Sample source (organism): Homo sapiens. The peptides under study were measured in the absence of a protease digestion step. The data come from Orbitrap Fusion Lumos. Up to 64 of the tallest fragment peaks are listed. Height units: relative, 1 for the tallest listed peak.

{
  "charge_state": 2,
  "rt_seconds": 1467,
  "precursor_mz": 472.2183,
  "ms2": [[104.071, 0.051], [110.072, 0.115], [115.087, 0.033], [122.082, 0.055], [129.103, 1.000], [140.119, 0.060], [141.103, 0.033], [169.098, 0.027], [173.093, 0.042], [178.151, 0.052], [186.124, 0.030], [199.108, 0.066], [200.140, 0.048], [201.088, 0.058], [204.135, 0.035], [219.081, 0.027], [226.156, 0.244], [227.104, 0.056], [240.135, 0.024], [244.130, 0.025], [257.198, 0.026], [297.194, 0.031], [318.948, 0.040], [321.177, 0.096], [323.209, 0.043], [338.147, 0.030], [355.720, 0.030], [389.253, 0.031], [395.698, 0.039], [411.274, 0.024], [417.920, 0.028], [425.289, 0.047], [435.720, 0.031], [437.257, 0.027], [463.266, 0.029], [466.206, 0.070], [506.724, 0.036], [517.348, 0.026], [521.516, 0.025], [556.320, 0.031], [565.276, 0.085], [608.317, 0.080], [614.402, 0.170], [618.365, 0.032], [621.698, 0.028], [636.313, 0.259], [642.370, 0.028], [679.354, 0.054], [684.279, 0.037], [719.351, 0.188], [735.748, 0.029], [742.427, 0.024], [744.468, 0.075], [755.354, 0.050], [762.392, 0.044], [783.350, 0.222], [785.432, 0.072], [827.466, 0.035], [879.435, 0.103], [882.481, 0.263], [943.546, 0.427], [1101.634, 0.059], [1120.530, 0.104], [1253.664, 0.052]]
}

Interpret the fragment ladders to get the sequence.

The precursor at m/z 472.2183 with charge 2+ has a neutral mass of 942.422 Da.

In the b series, reading runs from the N-terminus and begins at a proton (1.007):
b2 201.088: +200.081 = maybe A + E, or C + P; order not shown
b3 338.147: +137.059 = H
b4 466.206: +128.059 = Q
b5 565.276: +99.070 = V
b6 636.313: +71.037 = A
b7 783.350: +147.037 = M(+15.99)
Interval from the last b ion to the full peptide (MH+ less H2O): 142.07 = possibly A + A

Combined: [200.081 Da]HQVAM(ox)[142.07 Da]. These steps give only the mass of each gap.

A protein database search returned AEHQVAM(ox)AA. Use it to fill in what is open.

200.081: AE, 200.080 by calculation
142.07: AA, 142.074 by calculation
Whole peptide: calculated 942.423 Da, measured 942.422.

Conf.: secure
Peak annotations:
ion	m/z
b(2)	201.088
b(3)	338.147
b(4)	466.206
b(5)	565.276
b(6)	636.313
b(7)	783.350
y(3)-CH4SO	244.130
y(7)-CH4SO	679.354
b(7)-CH4SO	719.351
a(2)	173.093
a(6)	608.317
a(7)	755.354
imm. H	110.072